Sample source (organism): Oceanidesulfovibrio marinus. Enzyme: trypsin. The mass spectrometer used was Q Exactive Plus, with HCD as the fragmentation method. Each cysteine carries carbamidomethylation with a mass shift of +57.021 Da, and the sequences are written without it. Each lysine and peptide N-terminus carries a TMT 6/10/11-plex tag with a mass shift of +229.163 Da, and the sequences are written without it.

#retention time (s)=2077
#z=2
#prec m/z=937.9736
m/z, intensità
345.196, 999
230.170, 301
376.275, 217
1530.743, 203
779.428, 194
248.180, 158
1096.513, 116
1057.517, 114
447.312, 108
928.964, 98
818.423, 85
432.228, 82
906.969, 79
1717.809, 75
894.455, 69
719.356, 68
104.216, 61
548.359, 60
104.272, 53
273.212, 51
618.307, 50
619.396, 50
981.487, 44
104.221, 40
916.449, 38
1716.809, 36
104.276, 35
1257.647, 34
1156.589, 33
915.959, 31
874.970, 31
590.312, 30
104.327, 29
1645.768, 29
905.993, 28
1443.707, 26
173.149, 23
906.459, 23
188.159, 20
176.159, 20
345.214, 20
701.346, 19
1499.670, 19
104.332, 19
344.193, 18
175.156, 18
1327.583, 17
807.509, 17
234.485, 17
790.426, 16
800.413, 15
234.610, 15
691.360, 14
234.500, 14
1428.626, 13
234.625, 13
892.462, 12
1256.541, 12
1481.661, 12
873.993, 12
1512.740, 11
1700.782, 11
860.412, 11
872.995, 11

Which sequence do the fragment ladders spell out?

The 2+ precursor ion, m/z 937.9736, has neutral mass 1873.933 Da.

y series from the C-terminal end, starting value H2O + H+ (19.018):
y1 376.275: +357.257 = K(+229.16)
y2 447.312: +71.037 = A
y3 548.359: +101.047 = T
y4 619.396: +71.037 = A
y5 779.428: +160.032 = C(+57.02)
y6 894.455: +115.027 = D
y7 1057.517: +163.062 = Y
y8 1156.589: +99.072 = V
y10 1443.707: +287.118 = a gap that fits T + W (order open)
y11 1530.743: +87.036 = S
Last y ion to whole peptide (MH+): 344.20 = tentatively D, after taking off the terminal +229.16

b series, read from the N-terminus, starting from a proton (1.007):
b1 345.196: +344.189 = tentatively D, after taking off the terminal +229.16
b2 432.228: +87.032 = S
b3 618.307: +186.079 = W
b4 719.356: +101.049 = T
b5 818.423: +99.067 = V
b6 981.487: +163.064 = Y
b7 1096.513: +115.026 = D
b8 1256.541: +160.028 = C(+57.02)
b9 1327.583: +71.042 = A
b10 1428.626: +101.043 = T
b11 1499.670: +71.044 = A
Taking water and the last b ion from MH+ leaves 357.26 = K(+229.16)

That gives [344.189 Da]SWTVYDCATAK; these steps do not settle the rest.

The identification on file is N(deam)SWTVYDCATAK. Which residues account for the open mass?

- (tmt)-N(deam): calculated 344.190, observed 344.189
Whole peptide: calculated 1873.929 Da, measured 1873.933.

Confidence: firm
Annotated peaks: 376.275 is y1, 447.312 is y2, 548.359 is y3, 619.396 is y4, 779.428 is y5, 894.455 is y6, 1057.517 is y7, 1156.589 is y8, 1443.707 is y10, 1530.743 is y11, 345.196 is b1, 432.228 is b2, 618.307 is b3, 719.356 is b4, 818.423 is b5, 981.487 is b6, 1096.513 is b7, 1256.541 is b8, 1327.583 is b9, 1428.626 is b10, 1499.670 is b11, 1512.740 is y11-H2O, 701.346 is b4-H2O, 800.413 is b5-H2O, 1481.661 is b11-H2O, 590.312 is a3, 691.360 is a4, 790.426 is a5, 928.964 is precursor-H2O²⁺, 230.170 is whole tag